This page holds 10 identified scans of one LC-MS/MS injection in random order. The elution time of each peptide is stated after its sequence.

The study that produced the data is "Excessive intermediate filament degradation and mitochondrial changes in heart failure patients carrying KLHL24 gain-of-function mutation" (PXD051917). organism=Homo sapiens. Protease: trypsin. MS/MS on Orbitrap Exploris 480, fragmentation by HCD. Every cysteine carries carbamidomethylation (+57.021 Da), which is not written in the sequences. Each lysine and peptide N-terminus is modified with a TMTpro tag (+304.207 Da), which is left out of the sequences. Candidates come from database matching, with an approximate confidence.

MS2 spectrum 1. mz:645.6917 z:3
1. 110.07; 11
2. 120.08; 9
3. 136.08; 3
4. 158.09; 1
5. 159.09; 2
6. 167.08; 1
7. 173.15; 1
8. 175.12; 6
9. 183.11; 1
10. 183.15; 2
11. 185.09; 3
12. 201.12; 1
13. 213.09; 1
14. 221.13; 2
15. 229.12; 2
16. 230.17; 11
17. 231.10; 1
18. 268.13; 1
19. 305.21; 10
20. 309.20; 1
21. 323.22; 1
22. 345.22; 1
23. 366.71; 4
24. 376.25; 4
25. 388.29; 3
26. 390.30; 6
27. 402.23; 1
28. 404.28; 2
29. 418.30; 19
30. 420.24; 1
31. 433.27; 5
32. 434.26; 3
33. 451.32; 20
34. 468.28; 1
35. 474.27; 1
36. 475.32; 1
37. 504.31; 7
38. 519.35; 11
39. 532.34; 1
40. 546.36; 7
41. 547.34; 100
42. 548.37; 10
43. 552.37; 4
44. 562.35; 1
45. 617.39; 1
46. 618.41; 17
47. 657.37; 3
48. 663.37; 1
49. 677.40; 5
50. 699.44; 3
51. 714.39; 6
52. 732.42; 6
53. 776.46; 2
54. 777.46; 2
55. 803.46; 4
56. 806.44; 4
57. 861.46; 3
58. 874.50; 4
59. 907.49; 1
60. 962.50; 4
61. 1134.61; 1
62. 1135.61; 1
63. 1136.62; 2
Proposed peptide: AQLDAAVTFGPSQVAR, probability 99%
Fragment annotation: 175.12 -> y1 +R, 345.22 -> y3 +VA, 657.37 -> y6 +PSQ, 714.39 -> y7 +G, 861.46 -> y8 +F, 962.50 -> y9 +T, 376.25 -> b1 +A, 504.31 -> b2 +Q, 617.39 -> b3 +L, 732.42 -> b4 +D, 803.46 -> b5 +A, 874.50 -> b6 +A, 158.09 -> y1-NH3, 120.08 -> imm. F, 305.21 -> whole tag
Eluted at 96.3 min

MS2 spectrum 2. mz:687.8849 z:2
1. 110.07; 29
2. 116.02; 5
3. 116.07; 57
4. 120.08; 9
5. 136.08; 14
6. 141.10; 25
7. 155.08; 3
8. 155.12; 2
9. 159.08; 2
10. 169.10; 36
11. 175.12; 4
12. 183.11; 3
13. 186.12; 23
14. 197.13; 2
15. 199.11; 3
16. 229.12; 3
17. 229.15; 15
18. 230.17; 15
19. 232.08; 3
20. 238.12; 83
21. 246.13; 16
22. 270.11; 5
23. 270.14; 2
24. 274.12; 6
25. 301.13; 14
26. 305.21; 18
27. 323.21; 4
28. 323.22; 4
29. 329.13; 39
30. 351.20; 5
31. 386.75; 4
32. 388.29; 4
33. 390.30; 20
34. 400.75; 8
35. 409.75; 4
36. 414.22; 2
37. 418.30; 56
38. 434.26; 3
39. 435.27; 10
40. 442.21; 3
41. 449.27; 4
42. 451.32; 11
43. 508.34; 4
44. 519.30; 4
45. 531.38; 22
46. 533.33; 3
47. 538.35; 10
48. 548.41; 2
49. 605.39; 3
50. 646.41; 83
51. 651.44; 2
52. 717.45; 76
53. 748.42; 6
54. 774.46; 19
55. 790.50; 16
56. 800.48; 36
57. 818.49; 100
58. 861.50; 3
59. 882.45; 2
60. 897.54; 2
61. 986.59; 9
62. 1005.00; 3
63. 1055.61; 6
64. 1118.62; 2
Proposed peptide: ILDATPACLP, probability 99%
Fragment annotation: 116.07 -> y1 +P, 229.15 -> y2 +L, 418.30 -> b1 +I, 531.38 -> b2 +L, 646.41 -> b3 +D, 717.45 -> b4 +A, 818.49 -> b5 +T, 986.59 -> b7 +PA, 442.21 -> y4-H2O, 800.48 -> b5-H2O, 897.54 -> b6-H2O, 390.30 -> a1, 790.50 -> a5, 141.10 -> int PA-CO, 169.10 -> int PA, 199.11 -> int TP, 229.12 -> int LD, 232.08 -> int AC, 246.13 -> int CL-CO, 270.14 -> int ATP, 274.12 -> int CL, 329.13 -> int PAC, 305.21 -> whole tag
Eluted at 115.1 min

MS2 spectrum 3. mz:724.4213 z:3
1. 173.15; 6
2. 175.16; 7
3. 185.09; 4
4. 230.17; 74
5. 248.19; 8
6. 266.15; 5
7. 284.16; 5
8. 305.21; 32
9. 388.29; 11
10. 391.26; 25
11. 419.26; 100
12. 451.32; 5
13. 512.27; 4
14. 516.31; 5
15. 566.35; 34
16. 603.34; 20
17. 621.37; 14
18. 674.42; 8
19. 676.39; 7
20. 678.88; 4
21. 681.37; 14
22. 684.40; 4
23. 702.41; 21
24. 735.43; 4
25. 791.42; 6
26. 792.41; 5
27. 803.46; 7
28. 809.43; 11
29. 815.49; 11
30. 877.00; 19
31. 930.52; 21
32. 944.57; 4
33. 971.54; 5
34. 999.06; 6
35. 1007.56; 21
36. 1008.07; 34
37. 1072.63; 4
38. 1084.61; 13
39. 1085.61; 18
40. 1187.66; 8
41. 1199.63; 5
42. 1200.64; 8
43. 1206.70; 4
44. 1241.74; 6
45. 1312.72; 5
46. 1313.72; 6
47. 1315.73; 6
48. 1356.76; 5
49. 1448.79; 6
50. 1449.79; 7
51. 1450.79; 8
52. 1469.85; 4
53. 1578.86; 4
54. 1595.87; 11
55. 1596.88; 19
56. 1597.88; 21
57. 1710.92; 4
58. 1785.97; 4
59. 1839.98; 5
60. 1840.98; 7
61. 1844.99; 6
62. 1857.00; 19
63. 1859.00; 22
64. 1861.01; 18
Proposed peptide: NPSVIDKQDKD, probability 99%
Fragment annotation: 566.35 -> y2 +KD, 681.37 -> y3 +D, 809.43 -> y4 +Q, 1241.74 -> y5 +K, 621.37 -> y5 2+, 1356.76 -> y6 +D, 678.88 -> y6 2+, 1469.85 -> y7 +I, 735.43 -> y7 2+, 877.00 -> y10 2+ +PSV, 419.26 -> b1 +N, 516.31 -> b2 +P, 603.34 -> b3 +S, 702.41 -> b4 +V, 815.49 -> b5 +I, 930.52 -> b6 +D, 803.46 -> b9 2+ +KQD, 791.42 -> y4-H2O, 792.41 -> y4-NH3, 684.40 -> b4-H2O, 391.26 -> a1, 674.42 -> a4, 185.09 -> int PS, 266.15 -> int PSV-H2O, 284.16 -> int PSV, 512.27 -> int PSVID, 676.39 -> int DKQ, 944.57 -> int PSVIDK, 305.21 -> whole tag
Eluted at 71.7 min

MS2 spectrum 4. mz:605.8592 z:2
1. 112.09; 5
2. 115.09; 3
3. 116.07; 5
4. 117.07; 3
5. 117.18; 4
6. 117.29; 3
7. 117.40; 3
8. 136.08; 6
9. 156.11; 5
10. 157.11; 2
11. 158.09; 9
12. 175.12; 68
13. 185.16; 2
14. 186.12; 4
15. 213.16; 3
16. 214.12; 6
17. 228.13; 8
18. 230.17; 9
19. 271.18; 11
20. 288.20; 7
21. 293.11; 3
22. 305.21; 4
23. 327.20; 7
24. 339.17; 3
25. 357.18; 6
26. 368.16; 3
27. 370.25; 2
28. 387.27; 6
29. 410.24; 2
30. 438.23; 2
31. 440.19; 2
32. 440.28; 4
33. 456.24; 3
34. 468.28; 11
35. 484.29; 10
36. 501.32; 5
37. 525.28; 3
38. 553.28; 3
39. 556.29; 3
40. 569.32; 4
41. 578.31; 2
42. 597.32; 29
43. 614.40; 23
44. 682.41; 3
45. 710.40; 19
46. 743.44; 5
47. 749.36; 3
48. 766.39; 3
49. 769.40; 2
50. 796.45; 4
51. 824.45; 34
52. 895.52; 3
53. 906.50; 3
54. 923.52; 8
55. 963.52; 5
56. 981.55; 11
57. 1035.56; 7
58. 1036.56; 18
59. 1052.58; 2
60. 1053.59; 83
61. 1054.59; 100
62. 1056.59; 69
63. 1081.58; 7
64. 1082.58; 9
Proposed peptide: YEINVLR, probability 99%
Fragment annotation: 175.12 -> y1 +R, 288.20 -> y2 +L, 387.27 -> y3 +V, 501.32 -> y4 +N, 614.40 -> y5 +I, 743.44 -> y6 +E, 468.28 -> b1 +Y, 597.32 -> b2 +E, 710.40 -> b3 +I, 824.45 -> b4 +N, 923.52 -> b5 +V, 157.11 -> y1-H2O, 158.09 -> y1-NH3, 271.18 -> y2-NH3, 370.25 -> y3-NH3, 484.29 -> y4-NH3, 440.28 -> a1, 569.32 -> a2, 682.41 -> a3, 796.45 -> a4, 895.52 -> a5, 327.20 -> int INV, 339.17 -> int EIN-H2O, 357.18 -> int EIN, 456.24 -> int EINV, 112.09 -> imm. R-NH3, 136.08 -> imm. Y, 305.21 -> whole tag
Eluted at 88.7 min

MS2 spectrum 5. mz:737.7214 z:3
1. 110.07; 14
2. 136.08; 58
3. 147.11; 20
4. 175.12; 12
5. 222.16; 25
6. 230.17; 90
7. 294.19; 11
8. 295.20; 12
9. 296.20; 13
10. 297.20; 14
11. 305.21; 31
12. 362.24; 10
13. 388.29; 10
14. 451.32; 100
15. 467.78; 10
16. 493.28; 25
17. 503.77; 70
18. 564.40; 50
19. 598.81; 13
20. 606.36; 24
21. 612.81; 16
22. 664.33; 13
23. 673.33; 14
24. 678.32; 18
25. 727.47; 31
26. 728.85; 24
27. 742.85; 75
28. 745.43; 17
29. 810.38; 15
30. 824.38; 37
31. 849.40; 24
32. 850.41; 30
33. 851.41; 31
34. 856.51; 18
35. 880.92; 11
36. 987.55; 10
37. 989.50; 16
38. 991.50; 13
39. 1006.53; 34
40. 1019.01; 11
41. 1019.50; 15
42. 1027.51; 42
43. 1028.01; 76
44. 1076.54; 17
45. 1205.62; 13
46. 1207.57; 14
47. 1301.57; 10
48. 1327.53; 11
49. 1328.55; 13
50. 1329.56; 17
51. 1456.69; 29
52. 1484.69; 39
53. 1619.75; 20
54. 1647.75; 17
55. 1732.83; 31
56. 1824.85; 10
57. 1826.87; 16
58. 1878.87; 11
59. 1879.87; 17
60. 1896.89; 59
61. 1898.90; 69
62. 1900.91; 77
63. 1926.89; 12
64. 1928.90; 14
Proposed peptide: GMLREDSMMEYLK, probability 99%
Fragment annotation: 451.32 -> y1 +K, 564.40 -> y2 +L, 727.47 -> y3 +Y, 856.51 -> y4 +E, 987.55 -> y5 +M, 1205.62 -> y7 +SM, 362.24 -> b1 +G, 493.28 -> b2 +M, 606.36 -> b3 +L, 1006.53 -> b6 +RED, 503.77 -> b6 2+, 612.81 -> b8 2+ +SM, 678.32 -> b9 2+ +M, 1484.69 -> b10 +E, 742.85 -> b10 2+, 1647.75 -> b11 +Y, 824.38 -> b11 2+, 880.92 -> b12 2+ +L, 745.43 -> b4-NH3, 989.50 -> b6-NH3, 1076.54 -> b7-NH3, 1207.57 -> b8-NH3, 1456.69 -> a10, 1619.75 -> a11, 136.08 -> imm. Y, 305.21 -> whole tag
Eluted at 104.7 min

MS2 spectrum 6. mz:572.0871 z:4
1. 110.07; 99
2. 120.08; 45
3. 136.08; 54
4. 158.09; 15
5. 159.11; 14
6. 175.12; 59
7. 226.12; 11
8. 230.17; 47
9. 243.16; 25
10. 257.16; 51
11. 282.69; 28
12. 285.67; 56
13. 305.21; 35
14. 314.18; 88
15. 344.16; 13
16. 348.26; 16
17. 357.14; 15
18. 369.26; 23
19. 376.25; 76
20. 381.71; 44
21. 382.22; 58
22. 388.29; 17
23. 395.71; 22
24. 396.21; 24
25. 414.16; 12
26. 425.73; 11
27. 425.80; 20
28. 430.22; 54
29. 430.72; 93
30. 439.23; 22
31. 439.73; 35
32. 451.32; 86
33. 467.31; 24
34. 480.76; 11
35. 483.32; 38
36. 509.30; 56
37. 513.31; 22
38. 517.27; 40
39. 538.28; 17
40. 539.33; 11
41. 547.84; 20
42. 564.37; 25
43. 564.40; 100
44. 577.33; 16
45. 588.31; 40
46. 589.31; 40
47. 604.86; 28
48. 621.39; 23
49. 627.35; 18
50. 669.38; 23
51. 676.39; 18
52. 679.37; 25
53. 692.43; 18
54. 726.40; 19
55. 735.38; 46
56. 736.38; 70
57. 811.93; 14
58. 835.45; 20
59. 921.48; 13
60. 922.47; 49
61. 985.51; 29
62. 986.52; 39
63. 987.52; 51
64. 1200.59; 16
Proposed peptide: KIDENENNGVLK, probability 99%
Fragment annotation: 451.32 -> y1 +K, 564.40 -> y2 +L, 369.26 -> b1 2+ +K, 425.80 -> b2 2+ +I, 483.32 -> b3 2+ +D, 547.84 -> b4 2+ +E, 604.86 -> b5 2+ +N, 669.38 -> b6 2+ +E, 726.40 -> b7 2+ +N, 811.93 -> b9 2+ +NG, 539.33 -> b4-NH3 2+, 305.21 -> whole tag
Eluted at 77.2 min

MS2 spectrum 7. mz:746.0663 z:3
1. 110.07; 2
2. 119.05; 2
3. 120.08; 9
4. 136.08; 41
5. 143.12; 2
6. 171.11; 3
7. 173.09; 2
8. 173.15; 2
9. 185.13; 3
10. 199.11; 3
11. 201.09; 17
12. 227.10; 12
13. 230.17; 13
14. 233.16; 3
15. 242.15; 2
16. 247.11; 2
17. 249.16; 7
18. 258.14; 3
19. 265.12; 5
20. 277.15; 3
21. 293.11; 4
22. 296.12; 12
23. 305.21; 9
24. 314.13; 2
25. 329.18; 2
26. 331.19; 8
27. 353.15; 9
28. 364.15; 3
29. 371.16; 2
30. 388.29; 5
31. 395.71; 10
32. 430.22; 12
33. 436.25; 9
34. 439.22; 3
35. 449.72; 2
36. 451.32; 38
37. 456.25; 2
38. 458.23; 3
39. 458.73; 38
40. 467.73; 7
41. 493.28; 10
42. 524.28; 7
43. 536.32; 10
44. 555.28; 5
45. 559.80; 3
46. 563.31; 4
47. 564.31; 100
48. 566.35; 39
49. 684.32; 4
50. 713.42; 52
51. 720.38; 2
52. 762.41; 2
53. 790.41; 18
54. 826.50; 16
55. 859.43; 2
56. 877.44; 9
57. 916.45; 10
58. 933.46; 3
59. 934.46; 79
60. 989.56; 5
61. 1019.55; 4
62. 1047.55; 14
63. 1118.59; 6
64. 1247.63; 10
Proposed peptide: MGAPESGLAEYLFDK, probability 99%
Fragment annotation: 451.32 -> y1 +K, 566.35 -> y2 +D, 713.42 -> y3 +F, 826.50 -> y4 +L, 989.56 -> y5 +Y, 436.25 -> b1 +M, 493.28 -> b2 +G, 564.31 -> b3 +A, 790.41 -> b5 +PE, 877.44 -> b6 +S, 934.46 -> b7 +G, 1047.55 -> b8 +L, 1118.59 -> b9 +A, 1247.63 -> b10 +E, 859.43 -> b6-H2O, 916.45 -> b7-H2O, 536.32 -> a3, 762.41 -> a5, 1019.55 -> a8, 143.12 -> int GL-CO, 171.11 -> int GL, 173.09 -> int AE-CO, 185.13 -> int LA, 199.11 -> int PE-CO, 201.09 -> int AE, 227.10 -> int PE, 242.15 -> int GLA, 249.16 -> int YL-CO, 258.14 -> int SGL, 265.12 -> int EY-CO, 277.15 -> int YL, 293.11 -> int EY, 296.12 -> int PES-H2O, 314.13 -> int PES, 329.18 -> int SGLA, 364.15 -> int AEY, 371.16 -> int PESG, 555.28 -> int PESGLA, 120.08 -> imm. F, 136.08 -> imm. Y, 305.21 -> whole tag
Eluted at 125.7 min

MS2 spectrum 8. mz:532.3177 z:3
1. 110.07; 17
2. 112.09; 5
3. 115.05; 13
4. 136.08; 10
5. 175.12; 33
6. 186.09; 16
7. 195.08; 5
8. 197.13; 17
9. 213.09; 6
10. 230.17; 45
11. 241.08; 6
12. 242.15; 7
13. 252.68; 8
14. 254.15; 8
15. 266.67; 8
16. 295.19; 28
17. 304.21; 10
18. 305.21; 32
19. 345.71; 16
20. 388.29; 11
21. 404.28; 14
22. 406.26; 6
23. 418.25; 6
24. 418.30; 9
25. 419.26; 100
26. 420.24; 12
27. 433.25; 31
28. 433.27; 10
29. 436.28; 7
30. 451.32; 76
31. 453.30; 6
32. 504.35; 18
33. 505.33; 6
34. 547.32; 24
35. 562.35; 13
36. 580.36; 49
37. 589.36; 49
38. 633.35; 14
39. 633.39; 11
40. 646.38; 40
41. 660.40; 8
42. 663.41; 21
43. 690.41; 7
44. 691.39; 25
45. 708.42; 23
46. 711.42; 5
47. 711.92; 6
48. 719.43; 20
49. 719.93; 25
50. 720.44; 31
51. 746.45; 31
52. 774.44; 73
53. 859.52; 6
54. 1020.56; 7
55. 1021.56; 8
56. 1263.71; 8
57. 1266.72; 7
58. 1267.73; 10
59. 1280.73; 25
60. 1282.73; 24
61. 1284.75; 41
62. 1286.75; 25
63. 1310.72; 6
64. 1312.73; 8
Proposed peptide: NIGGQIQEK, probability 99%
Fragment annotation: 451.32 -> y1 +K, 580.36 -> y2 +E, 708.42 -> y3 +Q, 419.26 -> b1 +N, 589.36 -> b3 +IG, 646.38 -> b4 +G, 774.44 -> b5 +Q, 562.35 -> y2-H2O, 690.41 -> y3-H2O, 691.39 -> y3-NH3, 345.71 -> y3-H2O 2+, 504.35 -> a2, 746.45 -> a5, 305.21 -> whole tag
Eluted at 72.4 min

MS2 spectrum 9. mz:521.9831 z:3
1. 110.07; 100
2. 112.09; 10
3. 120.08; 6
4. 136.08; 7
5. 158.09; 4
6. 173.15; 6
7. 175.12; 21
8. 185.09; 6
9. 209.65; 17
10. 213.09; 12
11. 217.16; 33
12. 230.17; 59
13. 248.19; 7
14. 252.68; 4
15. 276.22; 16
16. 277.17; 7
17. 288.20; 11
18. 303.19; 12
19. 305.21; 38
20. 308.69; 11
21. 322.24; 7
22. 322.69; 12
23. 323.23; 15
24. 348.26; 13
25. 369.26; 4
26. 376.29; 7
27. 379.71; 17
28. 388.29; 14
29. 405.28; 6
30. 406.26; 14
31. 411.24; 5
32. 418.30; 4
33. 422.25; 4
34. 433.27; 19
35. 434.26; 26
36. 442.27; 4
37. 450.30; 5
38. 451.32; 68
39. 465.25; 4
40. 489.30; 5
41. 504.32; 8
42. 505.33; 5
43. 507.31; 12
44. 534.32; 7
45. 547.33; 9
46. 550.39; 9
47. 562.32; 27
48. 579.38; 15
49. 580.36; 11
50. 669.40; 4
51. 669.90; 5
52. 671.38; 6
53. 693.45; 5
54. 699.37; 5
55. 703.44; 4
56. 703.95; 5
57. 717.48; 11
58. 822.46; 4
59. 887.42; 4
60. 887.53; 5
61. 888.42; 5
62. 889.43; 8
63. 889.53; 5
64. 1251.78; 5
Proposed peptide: TTHNIIEK, probability 99%
Fragment annotation: 451.32 -> y1 +K, 580.36 -> y2 +E, 693.45 -> y3 +I, 406.26 -> b1 +T, 507.31 -> b2 +T, 322.69 -> b3 2+ +H, 379.71 -> b4 2+ +N, 489.30 -> b2-H2O, 110.07 -> imm. H, 305.21 -> whole tag
Eluted at 66.3 min

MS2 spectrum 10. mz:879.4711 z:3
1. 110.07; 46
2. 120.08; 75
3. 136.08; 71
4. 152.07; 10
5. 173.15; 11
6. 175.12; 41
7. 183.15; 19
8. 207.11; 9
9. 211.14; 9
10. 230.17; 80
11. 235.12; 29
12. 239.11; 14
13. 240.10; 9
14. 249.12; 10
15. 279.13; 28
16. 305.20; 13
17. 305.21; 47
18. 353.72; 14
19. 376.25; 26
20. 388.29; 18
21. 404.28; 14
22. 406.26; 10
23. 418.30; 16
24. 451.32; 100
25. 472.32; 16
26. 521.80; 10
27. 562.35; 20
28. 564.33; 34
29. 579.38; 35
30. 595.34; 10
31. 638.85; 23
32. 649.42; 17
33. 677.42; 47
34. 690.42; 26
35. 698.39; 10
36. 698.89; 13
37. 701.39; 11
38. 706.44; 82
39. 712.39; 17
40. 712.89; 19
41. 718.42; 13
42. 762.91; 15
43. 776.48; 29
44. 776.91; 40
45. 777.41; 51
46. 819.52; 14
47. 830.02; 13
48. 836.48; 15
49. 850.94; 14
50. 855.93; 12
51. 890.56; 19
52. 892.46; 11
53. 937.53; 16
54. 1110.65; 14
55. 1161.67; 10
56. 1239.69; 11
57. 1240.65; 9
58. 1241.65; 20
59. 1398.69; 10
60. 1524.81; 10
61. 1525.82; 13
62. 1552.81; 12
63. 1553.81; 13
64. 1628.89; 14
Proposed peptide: QREPGLGFSFEFTEQQK, probability 99%
Fragment annotation: 451.32 -> y1 +K, 579.38 -> y2 +Q, 836.48 -> y4 +EQ, 937.53 -> y5 +T, 718.42 -> b3 +QRE, 521.80 -> b7 2+, 595.34 -> b8 2+ +F, 638.85 -> b9 2+ +S, 712.39 -> b10 2+ +F, 1552.81 -> b11 +E, 776.91 -> b11 2+, 562.35 -> y2-NH3, 701.39 -> b3-NH3, 892.46 -> b13-NH3 2+, 690.42 -> a3, 1524.81 -> a11, 120.08 -> imm. F, 305.21 -> whole tag, 712.89 -> b10 2+ M+1, 777.41 -> b11 2+ M+1, 1525.82 -> a11 M+1, 1553.81 -> b11 M+1
Eluted at 104.3 min